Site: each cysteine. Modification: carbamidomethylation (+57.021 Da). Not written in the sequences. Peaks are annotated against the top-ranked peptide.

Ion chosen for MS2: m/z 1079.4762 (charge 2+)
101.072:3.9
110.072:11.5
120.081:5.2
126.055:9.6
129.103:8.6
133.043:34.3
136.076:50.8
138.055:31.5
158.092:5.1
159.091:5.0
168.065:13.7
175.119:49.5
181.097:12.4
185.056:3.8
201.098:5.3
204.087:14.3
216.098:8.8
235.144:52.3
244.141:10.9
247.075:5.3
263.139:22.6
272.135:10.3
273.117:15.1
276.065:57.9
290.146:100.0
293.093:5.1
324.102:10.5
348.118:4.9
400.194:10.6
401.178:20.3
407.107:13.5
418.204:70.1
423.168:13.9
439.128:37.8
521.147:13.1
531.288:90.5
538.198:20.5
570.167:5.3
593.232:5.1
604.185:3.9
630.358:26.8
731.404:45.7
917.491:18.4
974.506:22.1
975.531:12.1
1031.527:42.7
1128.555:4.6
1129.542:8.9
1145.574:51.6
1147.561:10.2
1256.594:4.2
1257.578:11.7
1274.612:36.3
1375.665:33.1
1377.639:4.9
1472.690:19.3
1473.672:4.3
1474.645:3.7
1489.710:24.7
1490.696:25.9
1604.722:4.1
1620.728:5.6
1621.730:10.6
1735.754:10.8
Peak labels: {"Q immonium": 101.072, "C(cam) immonium": 133.043, "Y immonium": 136.076, "y(1)-NH3": 158.092, "W immonium": 159.091, "y(1)": 175.119, "int NT": 216.098, "a(2)": 235.144, "int DM": 247.075, "b(2)": 263.139, "y(2)-H2O": 272.135, "y(2)-NH3": 273.117, "int CD": 276.065, "y(2)": 290.146, "int YC": 324.102, "y(3)-H2O": 400.194, "y(3)-NH3": 401.178, "int CDM": 407.107, "y(3)": 418.204, "b(3)": 423.168, "int YCD": 439.128, "int CDMN": 521.147, "y(4)": 531.288, "b(4)": 538.198, "int YCDM": 570.167, "y(5)": 630.358, "y(6)": 731.404, "y(7)": 917.491, "y(8)": 974.506, "y(9)": 1031.527, "y(10)-NH3": 1128.555, "y(10)": 1145.574, "y(11)-H2O": 1256.594, "y(11)-NH3": 1257.578, "y(11)": 1274.612, "y(12)": 1375.665, "y(13)-NH3": 1472.690, "y(13)": 1489.710, "y(14)": 1620.728, "y(14)+i": 1621.730, "y(15)": 1735.754}
Ranked matches:
#1 VYCDMNTENGGWTVIQN[Deamidated]R | 0.98
Formula: C90H136N26O32S2 | Calculated mass: 2156.9255 Da | Precursor mass error: +5.7 ppm | Share of listed intensity explained: 83% | Bonds covered: 16 of 17 | Neutral mass: 2156.938 Da | Stretches of unproven order: V1-Y2

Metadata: The sample was obtained from Homo sapiens. Sample details: material: breast tumour tissue (FFPE) spiked with super-SILAC mix. Cleavage enzyme: trypsin. Fragmentation was done with HCD.